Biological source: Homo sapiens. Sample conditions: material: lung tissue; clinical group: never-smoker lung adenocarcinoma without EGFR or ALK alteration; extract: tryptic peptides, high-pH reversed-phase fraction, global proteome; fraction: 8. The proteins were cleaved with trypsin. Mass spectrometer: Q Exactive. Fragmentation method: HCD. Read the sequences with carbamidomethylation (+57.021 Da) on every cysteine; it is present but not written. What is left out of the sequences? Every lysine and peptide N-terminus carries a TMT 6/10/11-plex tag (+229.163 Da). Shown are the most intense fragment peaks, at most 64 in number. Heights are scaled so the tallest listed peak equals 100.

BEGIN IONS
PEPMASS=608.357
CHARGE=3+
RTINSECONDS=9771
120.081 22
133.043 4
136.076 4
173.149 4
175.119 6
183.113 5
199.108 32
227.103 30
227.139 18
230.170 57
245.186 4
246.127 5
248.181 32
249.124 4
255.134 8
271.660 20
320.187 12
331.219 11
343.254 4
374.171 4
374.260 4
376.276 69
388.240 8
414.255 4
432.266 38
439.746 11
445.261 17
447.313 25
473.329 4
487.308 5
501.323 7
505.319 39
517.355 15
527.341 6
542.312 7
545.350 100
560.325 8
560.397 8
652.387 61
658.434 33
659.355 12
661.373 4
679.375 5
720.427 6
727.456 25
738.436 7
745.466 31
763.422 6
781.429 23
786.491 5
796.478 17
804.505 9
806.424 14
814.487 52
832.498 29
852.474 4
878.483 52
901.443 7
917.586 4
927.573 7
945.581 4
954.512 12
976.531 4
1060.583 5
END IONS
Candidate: TTIISSLPEFEK (0.99)
Molecular formula: C78[13C]8H141N15[15N]2O25
Theoretical neutral mass: 1822.0494 Da
Backbone bonds with an ion: 11 of 11
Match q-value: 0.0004
Organism: Homo sapiens
Fragment matches: F immonium 120.081; internal PE-CO 199.108; internal PE 227.103; intact tag 230.170; b1 331.219; internal PEF 374.171; y1 376.276; b2-H2O 414.255; b2 432.266; y5++ 439.746; y2-H2O 487.308; y2 505.319; a3 517.355; b3-H2O 527.341; b3 545.350; y3 652.387; b4 658.434; b5-H2O 727.456; b5 745.466; y4-H2O 763.422; y4 781.429; a6 804.505; b6-H2O 814.487; b6 832.498; y5 878.483; a7 917.586; b7-H2O 927.573; b7 945.581; y7-H2O 1060.583